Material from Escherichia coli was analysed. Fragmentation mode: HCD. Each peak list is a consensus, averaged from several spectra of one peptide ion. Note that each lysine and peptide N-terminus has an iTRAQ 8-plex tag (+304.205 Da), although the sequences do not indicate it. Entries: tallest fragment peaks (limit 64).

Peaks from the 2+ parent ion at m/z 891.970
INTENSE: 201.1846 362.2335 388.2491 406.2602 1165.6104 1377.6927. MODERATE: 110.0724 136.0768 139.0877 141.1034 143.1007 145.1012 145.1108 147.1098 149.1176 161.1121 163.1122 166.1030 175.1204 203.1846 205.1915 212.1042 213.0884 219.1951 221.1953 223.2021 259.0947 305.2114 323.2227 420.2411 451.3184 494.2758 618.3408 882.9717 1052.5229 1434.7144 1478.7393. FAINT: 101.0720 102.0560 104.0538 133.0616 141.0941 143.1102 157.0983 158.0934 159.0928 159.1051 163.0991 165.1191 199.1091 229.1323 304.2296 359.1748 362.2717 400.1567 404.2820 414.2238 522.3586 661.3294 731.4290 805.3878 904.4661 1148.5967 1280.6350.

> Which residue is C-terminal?
R (arginine).

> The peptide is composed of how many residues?
Residues: 13.

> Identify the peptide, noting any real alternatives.
1. TPDLPNFAETFAR - 99%

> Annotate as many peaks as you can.
y12+ = 1377.6927 | y10+ = 1165.6104 | b1+ = 406.2602 | y9+ = 1052.5229 | y1+ = 175.1204 | b3+ = 618.3408 | intact tag = 305.2114 | y4+ = 494.2758 | parent-H2O++ = 882.9717 | imm E = 102.0560 | y11+ = 1280.6350 | internal-PNF = 359.1748 | b4+ = 731.4290 | y2-NH3+ = 229.1323 | y1-NH3+ = 158.0934

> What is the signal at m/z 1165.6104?
The ion observed at m/z 1165.6104 is y10+. It represents the last 10 residues (LPNFAETFAR), charge 1+.

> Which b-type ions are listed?
b1, b3 and b4.